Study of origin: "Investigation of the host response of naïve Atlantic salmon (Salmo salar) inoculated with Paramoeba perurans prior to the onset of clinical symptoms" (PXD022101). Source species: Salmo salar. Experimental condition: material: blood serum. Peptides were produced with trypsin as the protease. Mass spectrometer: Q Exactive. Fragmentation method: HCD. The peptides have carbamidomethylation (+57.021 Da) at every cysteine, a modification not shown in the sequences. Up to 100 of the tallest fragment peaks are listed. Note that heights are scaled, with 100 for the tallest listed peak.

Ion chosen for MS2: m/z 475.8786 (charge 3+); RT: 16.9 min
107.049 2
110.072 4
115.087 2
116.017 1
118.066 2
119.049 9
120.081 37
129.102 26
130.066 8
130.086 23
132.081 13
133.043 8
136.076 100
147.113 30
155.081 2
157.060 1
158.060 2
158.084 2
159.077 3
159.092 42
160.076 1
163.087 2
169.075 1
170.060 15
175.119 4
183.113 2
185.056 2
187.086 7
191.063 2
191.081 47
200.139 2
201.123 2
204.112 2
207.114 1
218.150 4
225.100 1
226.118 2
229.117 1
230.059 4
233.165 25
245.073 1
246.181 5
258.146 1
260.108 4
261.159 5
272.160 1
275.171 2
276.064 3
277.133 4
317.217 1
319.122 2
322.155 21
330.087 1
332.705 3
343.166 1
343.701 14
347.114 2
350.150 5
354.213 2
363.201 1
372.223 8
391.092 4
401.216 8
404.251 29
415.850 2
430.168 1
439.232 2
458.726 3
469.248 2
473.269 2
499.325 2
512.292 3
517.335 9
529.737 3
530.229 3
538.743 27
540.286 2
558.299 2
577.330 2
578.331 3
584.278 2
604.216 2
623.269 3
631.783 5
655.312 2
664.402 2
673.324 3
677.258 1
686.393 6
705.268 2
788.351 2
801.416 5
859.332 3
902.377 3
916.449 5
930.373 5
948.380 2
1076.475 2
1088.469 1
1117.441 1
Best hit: YWCDDGRTPGAK
Conf.: high, 99%
Elemental formula: C61H88N18O20S; Precursor error: -0.2 ppm; Backbone bonds with an ion: 10 of 11
Fragment annotation: 147.113 [y(1)], 218.150 [y(2)], 275.171 [y(3)], 372.223 [y(4)], 473.269 [y(5)], 686.393 [y(7)], 343.701 [y(7)^2], 801.416 [y(8)], 401.216 [y(8)^2], 916.449 [y(9)], 458.726 [y(9)^2], 1076.475 [y(10)], 538.743 [y(10)^2], 631.783 [y(11)^2], 350.150 [b(2)], 129.102 [y(1)-H2O], 130.086 [y(1)-NH3], 200.139 [y(2)-H2O], 201.123 [y(2)-NH3], 258.146 [y(3)-NH3], 354.213 [y(4)-H2O], 529.737 [y(10)-H2O^2], 530.229 [y(10)-NH3^2], 623.269 [y(11)-NH3^2], 322.155 [a(2)], 155.081 [PG internal], 226.118 [PGA internal], 276.064 [CD internal], 319.122 [WC-CO internal], 347.114 [WC internal], 391.092 [CDD internal], 133.043 [imm(C(cam))], 136.076 [imm(Y)], 159.092 [imm(W)]